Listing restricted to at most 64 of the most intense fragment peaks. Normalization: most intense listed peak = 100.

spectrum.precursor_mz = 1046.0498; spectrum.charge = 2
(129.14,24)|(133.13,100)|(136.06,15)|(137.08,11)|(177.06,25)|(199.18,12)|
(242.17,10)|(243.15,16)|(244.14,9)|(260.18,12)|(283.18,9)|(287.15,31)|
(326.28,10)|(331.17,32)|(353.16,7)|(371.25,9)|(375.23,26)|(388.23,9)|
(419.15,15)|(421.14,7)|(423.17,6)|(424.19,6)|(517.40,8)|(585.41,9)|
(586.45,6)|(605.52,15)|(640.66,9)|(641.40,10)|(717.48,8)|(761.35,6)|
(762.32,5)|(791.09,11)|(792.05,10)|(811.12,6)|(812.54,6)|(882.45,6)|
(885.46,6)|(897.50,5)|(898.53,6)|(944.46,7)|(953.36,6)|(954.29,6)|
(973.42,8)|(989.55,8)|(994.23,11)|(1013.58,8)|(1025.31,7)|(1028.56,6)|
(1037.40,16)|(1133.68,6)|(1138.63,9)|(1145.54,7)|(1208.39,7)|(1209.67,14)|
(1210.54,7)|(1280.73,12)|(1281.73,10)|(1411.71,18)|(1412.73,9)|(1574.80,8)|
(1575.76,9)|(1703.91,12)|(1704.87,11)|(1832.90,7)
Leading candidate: (ac)-ALSGAEGLRQLAAMYEQLK
Confidence in the match: high, 99%
PTMs: acetylation on the N-terminus | Molecular formula: C91H151N25O29S | Calculated mass: 2090.0830 Da | Error: +1.0 ppm | Bonds covered: 10 of 18 | Measured neutral mass: 2090.085 Da
Marked peaks: y_1-H2O+ = 129.14; Y immonium = 136.06; a_2+ = 199.18; y_2-H2O+ = 242.17; y_2-NH3+ = 243.15; y_2+ = 260.18; b_4-H2O+ = 353.16; b_4+ = 371.25; y_3+ = 388.23; y_4+ = 517.40; b_12++ = 605.52; y_7+ = 882.45; b_9+ = 897.50; y_8+ = 953.36; y_18++ = 989.55; b_11+ = 1138.63; b_12+ = 1209.67; b_12+ isotope = 1210.54; b_13+ = 1280.73; b_13+ isotope = 1281.73; b_14+ = 1411.71; b_14+ isotope = 1412.73; b_15+ = 1574.80; b_15+ isotope = 1575.76; b_16+ or y_15-NH3+ = 1703.91

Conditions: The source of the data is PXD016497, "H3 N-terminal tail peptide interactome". The biological material was derived from Xenopus laevis. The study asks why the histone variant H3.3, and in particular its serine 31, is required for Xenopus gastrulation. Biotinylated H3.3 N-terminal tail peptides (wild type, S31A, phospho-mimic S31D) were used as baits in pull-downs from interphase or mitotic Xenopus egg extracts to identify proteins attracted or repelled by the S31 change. Sample details: material: egg extract; extract: biotinylated H3.3 N-terminal tail peptide pull-down, streptavidin beads. The proteins were cleaved with trypsin. Instrument = Orbitrap Fusion; fragmentation = HCD. Expect fragment mass errors of up to 0.5 m/z.